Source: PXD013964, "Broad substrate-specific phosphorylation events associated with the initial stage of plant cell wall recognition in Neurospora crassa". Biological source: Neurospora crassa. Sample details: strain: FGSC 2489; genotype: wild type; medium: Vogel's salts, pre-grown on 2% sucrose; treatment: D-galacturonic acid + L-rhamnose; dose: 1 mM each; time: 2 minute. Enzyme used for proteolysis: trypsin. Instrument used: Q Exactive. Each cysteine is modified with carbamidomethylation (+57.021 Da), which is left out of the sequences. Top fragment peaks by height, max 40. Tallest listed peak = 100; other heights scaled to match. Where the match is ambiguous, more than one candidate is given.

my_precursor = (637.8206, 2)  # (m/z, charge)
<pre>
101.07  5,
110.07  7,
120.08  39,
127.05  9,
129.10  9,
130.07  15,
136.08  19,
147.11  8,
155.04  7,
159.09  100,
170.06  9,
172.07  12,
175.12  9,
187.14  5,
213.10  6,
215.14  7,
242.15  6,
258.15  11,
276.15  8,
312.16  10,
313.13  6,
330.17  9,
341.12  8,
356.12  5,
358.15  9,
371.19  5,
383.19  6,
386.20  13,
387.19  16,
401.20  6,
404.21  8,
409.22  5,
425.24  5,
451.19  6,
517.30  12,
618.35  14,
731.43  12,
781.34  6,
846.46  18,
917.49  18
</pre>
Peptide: GNWADLTLQEK - 0.99
Modifications: none
Monoisotopic mass: 1273.6303 Da
Error: -2.8 ppm
Share of listed intensity explained: 69%
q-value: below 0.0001
Protein match: Cytochrome c oxidase subunit 5, mitochondrial (cya-4, P06810)
Protein positions: 66-76
Organism: Neurospora crassa
Order not fixed by the main ion series: G1-N2
Ion assignments: y_1 147.11, y_2 276.15, y_3 404.21, y_4 517.30, y_5 618.35, y_6 731.43, y_7 846.46, y_8 917.49, b_2 172.07, b_3 358.15, y_1-H2O 129.10, y_2-H2O 258.15, y_3-H2O 386.20, y_3-NH3 387.19, b_2-NH3 155.04, b_3-NH3 341.12, int. LT-CO 187.14, int. LT 215.14, int. LQ 242.15, int. DLT-H2O 312.16, int. DLT 330.17, int. LQE 371.19, int. ADLT 401.20, Imm-Q 101.07, Imm-W 159.09